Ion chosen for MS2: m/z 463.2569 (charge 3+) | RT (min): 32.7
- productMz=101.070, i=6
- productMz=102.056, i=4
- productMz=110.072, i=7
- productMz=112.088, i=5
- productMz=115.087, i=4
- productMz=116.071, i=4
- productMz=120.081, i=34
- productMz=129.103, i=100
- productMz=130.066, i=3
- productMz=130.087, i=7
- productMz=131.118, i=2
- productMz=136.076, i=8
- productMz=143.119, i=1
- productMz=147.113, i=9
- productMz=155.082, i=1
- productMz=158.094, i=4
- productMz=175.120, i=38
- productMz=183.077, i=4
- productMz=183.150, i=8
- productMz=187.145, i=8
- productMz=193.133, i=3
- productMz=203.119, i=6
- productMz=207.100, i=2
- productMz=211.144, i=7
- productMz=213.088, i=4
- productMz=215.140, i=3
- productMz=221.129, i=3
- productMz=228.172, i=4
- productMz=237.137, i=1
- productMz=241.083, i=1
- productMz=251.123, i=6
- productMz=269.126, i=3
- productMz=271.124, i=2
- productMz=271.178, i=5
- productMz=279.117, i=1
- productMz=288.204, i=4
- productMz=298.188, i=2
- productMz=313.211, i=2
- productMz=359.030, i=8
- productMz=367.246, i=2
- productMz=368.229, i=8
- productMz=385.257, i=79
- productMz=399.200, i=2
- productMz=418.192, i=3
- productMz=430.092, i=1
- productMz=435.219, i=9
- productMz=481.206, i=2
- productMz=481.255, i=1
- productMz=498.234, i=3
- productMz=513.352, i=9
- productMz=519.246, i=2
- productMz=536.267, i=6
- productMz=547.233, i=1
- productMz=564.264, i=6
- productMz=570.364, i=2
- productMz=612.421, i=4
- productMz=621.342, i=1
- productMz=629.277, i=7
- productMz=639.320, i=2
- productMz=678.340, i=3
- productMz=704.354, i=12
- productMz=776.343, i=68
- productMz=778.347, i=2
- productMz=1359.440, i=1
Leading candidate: FMREPDVKPLR (99%)
Chemical formula: C62H102N18O16S
Calculated mass: 1386.7442 Da
Backbone bonds with an ion: 8 of 10
From protein: Aspartyl/glutamyl-tRNA(Asn/Gln) amidotransferase subunit B (gatB, A0A0B7GYJ2)
Protein positions: 288-298
Residues whose order the peaks leave open: F1-M2, P5-D6
Interpreted peaks: 385.257 y(3); 776.343 b(6); 175.120 y(1); 120.081 imm(F); 513.352 y(4); 435.219 b(3); 183.150 PL-CO internal; 368.229 y(3)-NH3; 211.144 PL internal; 536.267 a(4); 564.264 b(4); 251.123 a(2); 271.178 y(2)-NH3; 112.088 imm(R-NH3); 612.421 y(5); 102.056 imm(E); 213.088 PD internal; 158.094 y(1)-NH3; 288.204 y(2); 228.172 VK internal; 498.234 REPD internal; 418.192 b(3)-NH3; 193.133 y(3)^2; 367.246 y(3)-H2O; 279.117 b(2); 547.233 b(4)-NH3

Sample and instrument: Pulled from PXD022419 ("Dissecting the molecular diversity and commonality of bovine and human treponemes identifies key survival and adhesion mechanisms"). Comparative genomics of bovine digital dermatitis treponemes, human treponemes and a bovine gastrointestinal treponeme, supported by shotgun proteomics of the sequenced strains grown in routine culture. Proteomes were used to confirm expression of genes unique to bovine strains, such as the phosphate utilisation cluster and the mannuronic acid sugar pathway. Sample details: material: cell pellet. Peptides were produced with trypsin as the protease. The experiment used Q Exactive as its mass spectrometer.